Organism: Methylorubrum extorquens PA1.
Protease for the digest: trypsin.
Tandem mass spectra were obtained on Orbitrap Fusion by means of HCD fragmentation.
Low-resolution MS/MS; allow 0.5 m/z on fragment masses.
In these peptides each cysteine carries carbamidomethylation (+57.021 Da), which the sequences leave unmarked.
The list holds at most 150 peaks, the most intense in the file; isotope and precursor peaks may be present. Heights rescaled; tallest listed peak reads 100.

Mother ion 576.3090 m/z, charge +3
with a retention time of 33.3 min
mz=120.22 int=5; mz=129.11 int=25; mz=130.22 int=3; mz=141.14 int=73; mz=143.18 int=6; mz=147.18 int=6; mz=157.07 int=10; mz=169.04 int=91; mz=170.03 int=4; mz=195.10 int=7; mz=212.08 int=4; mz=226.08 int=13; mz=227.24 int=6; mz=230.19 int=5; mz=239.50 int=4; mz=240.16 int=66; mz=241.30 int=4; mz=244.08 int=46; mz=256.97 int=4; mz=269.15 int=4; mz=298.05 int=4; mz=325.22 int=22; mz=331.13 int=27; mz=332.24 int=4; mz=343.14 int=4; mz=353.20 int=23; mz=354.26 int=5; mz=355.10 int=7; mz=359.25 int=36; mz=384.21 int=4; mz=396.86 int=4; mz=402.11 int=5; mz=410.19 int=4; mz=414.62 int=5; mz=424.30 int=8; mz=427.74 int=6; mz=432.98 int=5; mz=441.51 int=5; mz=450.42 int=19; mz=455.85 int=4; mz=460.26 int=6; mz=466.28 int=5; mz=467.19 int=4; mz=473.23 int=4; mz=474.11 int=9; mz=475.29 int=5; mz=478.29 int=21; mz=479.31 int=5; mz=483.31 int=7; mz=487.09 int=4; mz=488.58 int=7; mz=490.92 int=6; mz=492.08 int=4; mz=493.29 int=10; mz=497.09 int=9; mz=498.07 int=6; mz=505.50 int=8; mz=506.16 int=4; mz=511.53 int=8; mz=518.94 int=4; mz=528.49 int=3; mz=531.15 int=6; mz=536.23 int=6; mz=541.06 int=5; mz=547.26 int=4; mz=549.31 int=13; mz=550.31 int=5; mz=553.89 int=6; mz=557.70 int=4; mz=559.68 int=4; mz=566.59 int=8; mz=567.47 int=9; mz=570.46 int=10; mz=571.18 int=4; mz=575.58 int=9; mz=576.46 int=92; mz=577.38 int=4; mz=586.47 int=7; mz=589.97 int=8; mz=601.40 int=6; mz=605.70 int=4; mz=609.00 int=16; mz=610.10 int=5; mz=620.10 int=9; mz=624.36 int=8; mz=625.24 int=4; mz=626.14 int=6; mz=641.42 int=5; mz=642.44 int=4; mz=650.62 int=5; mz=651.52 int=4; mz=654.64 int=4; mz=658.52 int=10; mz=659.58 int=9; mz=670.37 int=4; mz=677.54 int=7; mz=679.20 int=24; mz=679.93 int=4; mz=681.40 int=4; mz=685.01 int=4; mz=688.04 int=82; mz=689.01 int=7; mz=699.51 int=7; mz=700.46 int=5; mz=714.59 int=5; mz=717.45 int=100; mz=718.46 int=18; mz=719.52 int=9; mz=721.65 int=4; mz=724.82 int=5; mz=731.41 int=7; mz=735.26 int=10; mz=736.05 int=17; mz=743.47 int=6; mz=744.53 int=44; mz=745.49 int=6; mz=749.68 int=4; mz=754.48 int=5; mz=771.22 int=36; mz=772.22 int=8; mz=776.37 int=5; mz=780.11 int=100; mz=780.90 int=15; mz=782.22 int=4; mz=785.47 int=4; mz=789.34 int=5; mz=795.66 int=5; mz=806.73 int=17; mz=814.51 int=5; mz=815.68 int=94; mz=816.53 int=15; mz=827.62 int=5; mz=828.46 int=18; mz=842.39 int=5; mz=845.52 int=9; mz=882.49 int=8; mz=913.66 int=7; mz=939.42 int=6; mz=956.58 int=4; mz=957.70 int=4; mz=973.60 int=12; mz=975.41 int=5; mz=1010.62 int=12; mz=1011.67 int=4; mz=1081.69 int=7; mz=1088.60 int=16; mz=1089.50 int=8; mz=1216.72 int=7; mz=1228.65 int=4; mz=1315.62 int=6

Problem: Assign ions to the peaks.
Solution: 120.22 [imm(F)], 129.11 [y1-H2O], 141.14 [a2], 147.18 [y1], 169.04 [b2], 226.08 [y2-H2O], 240.16 [b3], 244.08 [y2], 325.22 [a4], 331.13 [y3], 353.20 [b4], 354.26 [b4 M+1], 359.25 [y7++], 410.19 [b5], 478.29 [y4], 479.31 [y4 M+1], 493.29 [b6-H2O], 549.31 [y5], 550.31 [y5 M+1], 570.46 [prec-H2O+++], 609.00 [y11++], 620.10 [y6], 688.04 [y13++], 717.45 [y7], 718.46 [y7 M+1], 744.53 [y14++], 754.48 [b8], 780.11 [y15++], 815.68 [y16++], 828.46 [y8-NH3], 845.52 [y8], 882.49 [b9], 973.60 [y9], 1010.62 [b10], 1011.67 [b10 M+1], 1088.60 [y10], 1089.50 [y10 M+1], 1216.72 [y11]

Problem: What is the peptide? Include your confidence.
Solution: PAALGTKDQQPAAFSPK (99%)

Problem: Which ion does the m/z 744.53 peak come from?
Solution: m/z 744.53 is y14++: the last 14 residues (LGTKDQQPAAFSPK), charge 2+.